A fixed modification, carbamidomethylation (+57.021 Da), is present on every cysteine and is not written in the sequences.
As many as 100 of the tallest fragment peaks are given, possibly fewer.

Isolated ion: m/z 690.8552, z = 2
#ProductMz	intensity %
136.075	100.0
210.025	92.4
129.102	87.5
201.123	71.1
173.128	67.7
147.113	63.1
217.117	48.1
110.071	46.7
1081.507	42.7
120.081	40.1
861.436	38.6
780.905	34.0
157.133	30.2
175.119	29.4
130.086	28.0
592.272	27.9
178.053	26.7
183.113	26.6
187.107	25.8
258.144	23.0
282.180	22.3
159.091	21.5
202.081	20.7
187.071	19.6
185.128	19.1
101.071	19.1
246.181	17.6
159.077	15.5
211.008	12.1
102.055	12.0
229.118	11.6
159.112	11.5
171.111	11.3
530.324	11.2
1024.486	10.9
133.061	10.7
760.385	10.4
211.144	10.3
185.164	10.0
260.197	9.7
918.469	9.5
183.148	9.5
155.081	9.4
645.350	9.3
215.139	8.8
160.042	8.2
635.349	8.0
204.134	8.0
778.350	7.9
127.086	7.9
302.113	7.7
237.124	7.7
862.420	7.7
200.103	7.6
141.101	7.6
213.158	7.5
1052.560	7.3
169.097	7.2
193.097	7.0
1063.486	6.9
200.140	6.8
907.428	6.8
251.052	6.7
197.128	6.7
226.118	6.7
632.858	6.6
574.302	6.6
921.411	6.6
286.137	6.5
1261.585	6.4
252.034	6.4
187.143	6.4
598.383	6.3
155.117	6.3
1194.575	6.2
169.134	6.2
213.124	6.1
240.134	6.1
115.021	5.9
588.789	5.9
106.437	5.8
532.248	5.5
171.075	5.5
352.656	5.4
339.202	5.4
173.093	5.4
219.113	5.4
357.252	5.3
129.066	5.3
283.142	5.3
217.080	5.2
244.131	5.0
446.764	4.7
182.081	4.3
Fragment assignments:
y1 147.113
y2 246.181
y5 530.324
y6 645.350
y7 760.385
y8 861.436
y9 1024.486
y10 1081.507
b2 187.107
y1-H2O 129.102
y1-NH3 130.086
y10-H2O 1063.486
y10-H2O^2 532.248
y11-H2O^2 588.789
b2-H2O 169.097
b3-H2O 282.180
b4-H2O 339.202
a2 159.112
int SLG-H2O 240.134
int SLG 258.144
Y immonium 136.075
Candidates: {"VSLGYTDDNGIVK": "99%"}
PTMs: none | Molecular formula: C60H97N15O22 | Calculated mass: 1379.6933 Da | Error: +1.9 ppm | Intensity explained: 34% | Bond coverage: 9 of 12 | Neutral mass: 1379.696 Da | Stretches of unproven order: V1-S2, N9-I11

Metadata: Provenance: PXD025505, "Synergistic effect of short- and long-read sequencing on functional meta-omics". The study compares short-read, long-read and hybrid metagenomic assemblies for gene and protein prediction. For one human fecal sample from a healthy volunteer, metatranscriptomic and metaproteomic data were used to check the metagenome-based protein predictions. The single metaproteomic run is searched against the predicted protein databases. Experimental condition: organism: human gut metagenome; material: feces; clinical group: healthy; extract: protein fraction from sequential DNA/RNA/protein extraction, in-gel tryptic digest. The protease here was trypsin. Instrument = Q Exactive HF.